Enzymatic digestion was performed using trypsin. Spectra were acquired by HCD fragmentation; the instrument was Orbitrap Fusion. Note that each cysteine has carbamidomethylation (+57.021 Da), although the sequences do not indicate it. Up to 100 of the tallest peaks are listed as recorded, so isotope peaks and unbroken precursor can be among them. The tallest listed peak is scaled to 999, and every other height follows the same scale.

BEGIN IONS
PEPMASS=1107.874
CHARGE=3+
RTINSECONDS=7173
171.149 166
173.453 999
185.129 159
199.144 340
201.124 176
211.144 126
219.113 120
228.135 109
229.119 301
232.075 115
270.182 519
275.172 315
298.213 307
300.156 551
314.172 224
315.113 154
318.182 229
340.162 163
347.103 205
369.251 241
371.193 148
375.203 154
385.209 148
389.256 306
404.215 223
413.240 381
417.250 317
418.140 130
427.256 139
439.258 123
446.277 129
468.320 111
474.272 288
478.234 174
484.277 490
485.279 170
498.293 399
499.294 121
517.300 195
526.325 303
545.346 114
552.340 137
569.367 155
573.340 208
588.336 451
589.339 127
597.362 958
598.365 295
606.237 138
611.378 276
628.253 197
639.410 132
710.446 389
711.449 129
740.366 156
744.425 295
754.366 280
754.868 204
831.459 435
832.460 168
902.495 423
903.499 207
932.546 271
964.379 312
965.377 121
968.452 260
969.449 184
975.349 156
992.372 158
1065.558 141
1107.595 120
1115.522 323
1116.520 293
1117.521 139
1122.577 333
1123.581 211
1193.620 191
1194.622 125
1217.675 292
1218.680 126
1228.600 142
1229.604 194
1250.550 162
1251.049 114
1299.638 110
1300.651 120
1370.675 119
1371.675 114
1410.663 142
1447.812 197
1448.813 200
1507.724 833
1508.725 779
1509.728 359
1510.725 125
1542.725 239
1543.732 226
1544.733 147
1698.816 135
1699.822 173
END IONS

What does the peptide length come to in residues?
It has 34 residues.

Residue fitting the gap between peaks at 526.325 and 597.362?
For a gap of 71.037, the match is alanine (A), with residue mass 71.037.

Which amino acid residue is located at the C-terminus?
Lysine, K.

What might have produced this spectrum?
- VEAILAILPGANCGACGFPGCAGYASGVALEGAK: firm

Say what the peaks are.
  201.124 a(2)
  228.135 int(GVA)
  229.119 b(2)
  275.172 y(3)
  298.213 int(AIL)
  300.156 b(3)
  314.172 int(EAI)
  315.113 int(PGC)
  340.162 int(PGAN)
  369.251 int(AILA)
  371.193 int(ALEG)
  404.215 y(4)
  413.240 b(4)
  427.256 int(EAIL)
  517.300 y(5)
  526.325 b(5)
  569.367 a(6)
  588.336 y(6)
  589.339 y(6) M+1
  597.362 b(6)
  598.365 b(6) M+1
  606.237 int(PGCAGY)
  710.446 b(7)
  711.449 b(7) M+1
  744.425 y(8)
  754.366 y(16)²⁺
  754.868 y(16)²⁺ M+1
  831.459 y(9)
  832.460 y(9) M+1
  902.495 y(10)
  903.499 y(10) M+1
  1065.558 y(11)
  1122.577 y(12)
  1123.581 y(12) M+1
  1193.620 y(13)
  1194.622 y(13) M+1
  1410.663 y(15)
  1507.724 y(16)
  1508.725 y(16) M+1
  1509.728 y(16) M+2
  1510.725 y(16) M+3
Likely co-fragmented peptide: VVAFVGVGDAAIFGGNYVEAMK, 2+, precursor 1107.57. Ions: b(2) 199.144, b(3) 270.182, b(4) 417.250, y(4) 478.234, b(6) 573.340, y(6) 740.366, y(9) 968.452, y(10) 1115.522, y(11) 1228.600, y(12) 1299.638, y(13) 1370.675, y(15) 1542.725, y(17) 1698.816